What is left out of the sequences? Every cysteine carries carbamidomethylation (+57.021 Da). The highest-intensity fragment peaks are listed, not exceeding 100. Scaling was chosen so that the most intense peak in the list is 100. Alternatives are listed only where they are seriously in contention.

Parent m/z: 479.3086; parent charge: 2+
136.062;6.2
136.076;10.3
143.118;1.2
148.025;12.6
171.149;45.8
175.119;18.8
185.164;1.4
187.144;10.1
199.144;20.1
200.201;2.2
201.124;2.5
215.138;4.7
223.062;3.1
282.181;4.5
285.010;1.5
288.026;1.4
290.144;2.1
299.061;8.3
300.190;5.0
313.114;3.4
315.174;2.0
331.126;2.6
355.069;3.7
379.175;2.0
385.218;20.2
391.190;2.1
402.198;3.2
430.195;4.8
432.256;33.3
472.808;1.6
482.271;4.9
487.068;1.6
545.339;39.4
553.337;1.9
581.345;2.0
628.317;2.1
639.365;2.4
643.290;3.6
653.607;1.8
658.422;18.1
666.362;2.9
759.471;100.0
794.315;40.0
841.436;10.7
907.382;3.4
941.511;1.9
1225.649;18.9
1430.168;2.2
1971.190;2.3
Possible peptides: {"VVTLLGSLR": 0.50, "VVTLIGSLR": 0.50}
Neutral mass: 956.603 Da
Ion assignments for the leading candidate: 175.119 (y1); 432.256 (y4); 545.339 (y5); 658.422 (y6); 759.471 (y7); 199.144 (b2); 300.190 (b3); 282.181 (b3-H2O); 171.149 (a2); 187.144 (int TL-CO); 201.124 (int VT); 215.138 (int TL)

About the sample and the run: Digestion of the proteins employed trypsin.